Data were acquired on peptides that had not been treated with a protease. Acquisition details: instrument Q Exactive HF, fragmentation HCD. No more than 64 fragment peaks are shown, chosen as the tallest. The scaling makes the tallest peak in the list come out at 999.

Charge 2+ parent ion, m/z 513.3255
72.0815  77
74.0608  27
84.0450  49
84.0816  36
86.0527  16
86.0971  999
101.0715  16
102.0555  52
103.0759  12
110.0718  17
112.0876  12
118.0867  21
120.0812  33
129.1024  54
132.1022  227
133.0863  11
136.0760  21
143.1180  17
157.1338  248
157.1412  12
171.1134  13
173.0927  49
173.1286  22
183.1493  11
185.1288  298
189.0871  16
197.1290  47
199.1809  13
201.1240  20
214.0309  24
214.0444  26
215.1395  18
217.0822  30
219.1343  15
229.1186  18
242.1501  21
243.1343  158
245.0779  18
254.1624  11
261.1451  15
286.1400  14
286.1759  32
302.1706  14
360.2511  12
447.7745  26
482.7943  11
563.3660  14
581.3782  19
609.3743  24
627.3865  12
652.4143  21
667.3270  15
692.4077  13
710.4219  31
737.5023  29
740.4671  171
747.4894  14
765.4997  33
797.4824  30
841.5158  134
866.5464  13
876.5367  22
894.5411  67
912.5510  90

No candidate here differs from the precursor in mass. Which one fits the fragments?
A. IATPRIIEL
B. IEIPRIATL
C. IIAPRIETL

IATPRIIEL, candidate A.

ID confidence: very high
Peak identities:
- imm(T), 74.0608
- imm(E-H2O), 84.0450
- imm(L/I), 86.0971
- imm(E), 102.0555
- imm(R-NH3), 112.0876
- y(1), 132.1022
- a(2), 157.1338
- internal-AT, 173.0927
- b(2), 185.1288
- y(2)-H2O, 243.1343
- internal-PR, 254.1624
- y(2), 261.1451
- b(3), 286.1759
- b(8)^2+, 447.7745
- internal-PRIIE, 609.3743
- b(6), 652.4143
- a(7), 737.5023
- y(6), 740.4671
- b(7)-H2O, 747.4894
- b(7), 765.4997
- y(7), 841.5158
- a(8), 866.5464
- b(8)-H2O, 876.5367
- b(8), 894.5411
- y(8), 912.5510